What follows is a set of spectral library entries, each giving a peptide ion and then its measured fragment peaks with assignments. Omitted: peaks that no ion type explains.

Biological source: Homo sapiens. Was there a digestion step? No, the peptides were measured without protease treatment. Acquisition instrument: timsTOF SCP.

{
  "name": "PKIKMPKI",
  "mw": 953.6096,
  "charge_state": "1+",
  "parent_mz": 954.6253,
  "ions": [[226.1590,8,"b(2)"],[260.1960,3,"y(2)"],[339.2430,13,"b(3)"],[357.1970,8,"KMP internal"],[357.2530,4,"y(3)"],[373.2280,4,"IKM internal"],[467.3370,10,"b(4)"],[470.2780,8,"y(4)-H2O"],[488.2930,9,"y(4)"],[501.3190,7,"KIKM internal"],[580.3670,33,"b(5)-H2O"],[598.3740,100,"b(5)"],[616.3840,13,"y(5)"],[729.4510,18,"y(6)"],[823.5370,2,"b(7)"],[937.5720,2,"prec-NH3"]]
}
Posterior probability: 99%

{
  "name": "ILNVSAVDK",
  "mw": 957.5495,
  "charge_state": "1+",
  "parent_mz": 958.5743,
  "ions": [[327.2090,7,"LNV internal"],[341.2220,48,"b(3)"],[361.2120,13,"y(3)"],[432.2450,21,"y(4)"],[440.2880,29,"b(4)"],[499.3300,6,"a(5)"],[519.2790,100,"y(5)"],[527.3180,16,"b(5)"],[570.3610,16,"a(6)"],[580.3440,43,"b(6)-H2O"],[581.3380,26,"b(6)-NH3"],[598.3580,43,"b(6)"],[600.3330,11,"y(6)-H2O"],[618.3520,19,"y(6)"],[680.4050,5,"b(7)-NH3"],[697.4280,28,"b(7)"],[715.3710,5,"y(7)-NH3"],[732.3870,28,"y(7)"],[812.4570,14,"b(8)"],[845.4590,53,"y(8)"],[941.5400,7,"prec-NH3"]]
}
Posterior probability: 99%

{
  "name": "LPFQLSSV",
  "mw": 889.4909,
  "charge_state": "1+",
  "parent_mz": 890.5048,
  "ions": [[245.1310,3,"PF internal"],[292.1500,4,"y(3)"],[358.2130,10,"b(3)"],[373.1900,16,"PFQ internal"],[405.2350,7,"y(4)"],[458.2740,17,"a(4)"],[469.2470,9,"b(4)-NH3"],[476.2520,5,"FQLS internal"],[486.2730,100,"b(4)"],[533.2970,8,"y(5)"],[571.3610,21,"a(5)"],[573.3060,12,"PFQLS internal"],[582.3270,8,"b(5)-NH3"],[599.3550,74,"b(5)"],[668.3760,6,"b(6)-H2O"],[669.3670,11,"b(6)-NH3"],[686.3880,20,"b(6)"],[745.4240,4,"a(7)"],[755.4120,13,"b(7)-H2O"],[773.4200,16,"b(7)"],[777.4180,24,"y(7)"],[872.4950,8,"prec-H2O"]]
}
Posterior probability: 99%